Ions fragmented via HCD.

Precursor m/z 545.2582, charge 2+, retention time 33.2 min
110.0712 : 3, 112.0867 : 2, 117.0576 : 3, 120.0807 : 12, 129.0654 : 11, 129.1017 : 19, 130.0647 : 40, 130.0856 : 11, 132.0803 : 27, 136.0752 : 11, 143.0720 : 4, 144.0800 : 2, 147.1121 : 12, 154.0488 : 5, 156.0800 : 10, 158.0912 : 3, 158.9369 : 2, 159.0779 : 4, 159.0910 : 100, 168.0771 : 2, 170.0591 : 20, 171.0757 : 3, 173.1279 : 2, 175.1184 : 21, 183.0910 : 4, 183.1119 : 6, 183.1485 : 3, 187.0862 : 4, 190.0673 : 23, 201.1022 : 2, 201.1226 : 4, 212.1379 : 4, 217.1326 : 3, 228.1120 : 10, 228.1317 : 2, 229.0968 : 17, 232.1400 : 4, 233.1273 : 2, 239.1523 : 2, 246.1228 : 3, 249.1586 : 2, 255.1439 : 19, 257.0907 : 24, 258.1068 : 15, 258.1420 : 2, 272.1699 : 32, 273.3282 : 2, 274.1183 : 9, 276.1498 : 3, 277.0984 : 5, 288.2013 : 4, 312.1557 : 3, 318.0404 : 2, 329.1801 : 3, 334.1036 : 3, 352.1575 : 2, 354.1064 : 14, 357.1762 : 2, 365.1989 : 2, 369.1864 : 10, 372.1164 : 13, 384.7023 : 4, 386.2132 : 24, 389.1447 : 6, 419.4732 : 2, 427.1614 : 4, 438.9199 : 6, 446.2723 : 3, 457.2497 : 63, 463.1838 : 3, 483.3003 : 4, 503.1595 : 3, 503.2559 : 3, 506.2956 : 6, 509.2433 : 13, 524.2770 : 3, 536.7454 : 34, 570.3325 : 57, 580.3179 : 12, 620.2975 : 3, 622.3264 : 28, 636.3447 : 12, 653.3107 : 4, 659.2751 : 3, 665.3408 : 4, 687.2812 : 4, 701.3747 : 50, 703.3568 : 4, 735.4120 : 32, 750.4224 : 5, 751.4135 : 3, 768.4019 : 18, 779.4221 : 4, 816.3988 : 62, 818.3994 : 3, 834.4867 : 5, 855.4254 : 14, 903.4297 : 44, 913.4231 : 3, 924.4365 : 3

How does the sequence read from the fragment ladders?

The uncharged mass of the precursor at m/z 545.2582 (2+) is 1088.502 Da.

y series read C-terminus first; origin at water plus a proton (19.018):
y1 175.1184: +156.1006 = R
y2 272.1699: +97.0515 = P
y3 386.2132: +114.0433 = N
y4 457.2497: +71.0365 = A
y5 570.3325: +113.0828 = L/I
y6 701.3747: +131.0422 = M
y7 816.3988: +115.0241 = D
y8 903.4297: +87.0309 = S
Whole peptide (MH+) minus the last y ion: 186.08 = W

b-ion ladder, read starting at the N-terminus, from a single proton (1.007):
b2 274.1183: +273.1110 = possibly C(+57.02) + L/I, or S + W (order not shown)
b3 389.1447: +115.0264 = D

The matching peptide is WSDMLANPR; 1088.507 Da is its calculated mass. Telling L from I takes more than these masses.

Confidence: confident
Annotated peaks:
y1	175.1184
y2	272.1699
y3	386.2132
y4	457.2497
y5	570.3325
y6	701.3747
y7	816.3988
y8	903.4297
b2	274.1183
b3	389.1447
y1-NH3	158.0912
y2-NH3	255.1439
y3-NH3	369.1864
a2	246.1228
prec-NH3++	536.7454
int. SDM	334.1036
R-NH3 immonium	112.0867
W immonium	159.0910